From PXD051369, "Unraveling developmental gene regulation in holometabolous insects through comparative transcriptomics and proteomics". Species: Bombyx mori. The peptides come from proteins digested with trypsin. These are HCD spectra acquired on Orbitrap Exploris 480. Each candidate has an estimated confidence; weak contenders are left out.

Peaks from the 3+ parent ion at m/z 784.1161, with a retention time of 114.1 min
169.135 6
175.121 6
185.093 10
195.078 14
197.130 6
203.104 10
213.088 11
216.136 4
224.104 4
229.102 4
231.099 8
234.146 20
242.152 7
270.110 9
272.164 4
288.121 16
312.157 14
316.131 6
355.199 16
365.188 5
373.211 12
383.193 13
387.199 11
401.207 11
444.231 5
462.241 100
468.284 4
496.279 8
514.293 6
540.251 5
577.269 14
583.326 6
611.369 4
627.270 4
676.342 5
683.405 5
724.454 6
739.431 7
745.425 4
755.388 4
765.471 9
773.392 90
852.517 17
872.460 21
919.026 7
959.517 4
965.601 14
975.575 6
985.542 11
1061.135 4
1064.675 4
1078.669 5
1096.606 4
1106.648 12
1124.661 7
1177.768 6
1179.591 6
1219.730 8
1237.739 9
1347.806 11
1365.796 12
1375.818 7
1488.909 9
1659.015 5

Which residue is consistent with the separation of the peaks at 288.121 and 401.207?
That is a gap of 113.086, so it matches leucine or isoleucine (L/I) (residue mass 113.084).

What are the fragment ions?
234.146 [y2 +SK], 365.188 [y3 +M], 462.241 [y4 +P], 577.269 [y5 +D], 676.342 [y6 +V], 773.392 [y7 +P], 387.199 [y7(2+)], 872.460 [y8 +V], 985.542 [y9 +I], 919.026 [y16(2+)], 975.575 [y17(2+) +I], 231.099 [b2 +ET], 288.121 [b3 +G], 401.207 [b4 +L], 514.293 [b5 +I], 1124.661 [b10], 1237.739 [b11 +I], 1365.796 [b12 +Q], 683.405 [b12(2+)], 216.136 [y2-H2O], 444.231 [y4-H2O], 755.388 [y7-H2O], 213.088 [b2-H2O], 270.110 [b3-H2O], 383.193 [b4-H2O], 496.279 [b5-H2O], 765.471 [b7-H2O], 1106.648 [b10-H2O], 1219.730 [b11-H2O], 203.104 [a2], 373.211 [a4], 169.135 [int VP-CO], 197.130 [int VP], 229.102 [int PM], 242.152 [int IQ], 272.164 [int TGL], 312.157 [int PVD], 540.251 [int PVDPM], 583.326 [int PPFIQ]

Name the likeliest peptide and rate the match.
ETGLIIRPPFIQIVPVDPMSK
Assignment confidence: very high, 99%